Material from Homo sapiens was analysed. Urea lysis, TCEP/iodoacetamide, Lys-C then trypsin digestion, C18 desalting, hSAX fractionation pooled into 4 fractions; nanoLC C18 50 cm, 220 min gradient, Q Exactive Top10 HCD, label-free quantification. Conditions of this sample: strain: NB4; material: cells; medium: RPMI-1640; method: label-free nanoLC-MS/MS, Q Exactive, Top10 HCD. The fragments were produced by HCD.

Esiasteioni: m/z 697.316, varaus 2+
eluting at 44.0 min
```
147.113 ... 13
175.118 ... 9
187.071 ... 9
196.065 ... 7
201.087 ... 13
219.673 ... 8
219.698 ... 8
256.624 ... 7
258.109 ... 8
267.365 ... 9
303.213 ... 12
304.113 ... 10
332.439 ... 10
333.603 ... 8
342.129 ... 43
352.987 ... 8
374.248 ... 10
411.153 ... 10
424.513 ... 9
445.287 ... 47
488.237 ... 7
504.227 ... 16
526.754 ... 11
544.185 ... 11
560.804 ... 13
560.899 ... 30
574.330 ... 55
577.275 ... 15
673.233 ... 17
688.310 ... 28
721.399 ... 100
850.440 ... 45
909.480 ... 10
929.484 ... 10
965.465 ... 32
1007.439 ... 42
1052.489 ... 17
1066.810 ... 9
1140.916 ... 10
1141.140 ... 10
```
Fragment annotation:
147.113: y1
201.087: internal EA
303.213: y2
304.113: internal TSD
342.129: b3
374.248: y3
411.153: b4-H2O
445.287: y4
526.754: y9(2+)
544.185: b5
574.330: y5
577.275: y10(2+)
673.233: b6
688.310: precursor-H2O(2+)
721.399: y6
850.440: y7
965.465: y8
1052.489: y9
What it could be:
1. [Gln->pyro-Glu]-QETSDEFEAARK (confidence 0.99)
PTMs: cyclisation to pyroglutamate on the N-terminus
Elemental formula: C58H88N16O24
Monoisotopic mass: 1392.6157 Da
Intensity explained: 66%
Protein: Structural maintenance of chromosomes protein 1A (SMC1A, Q14683)
Location: 1039-1050
Neutral mass: 1392.617 Da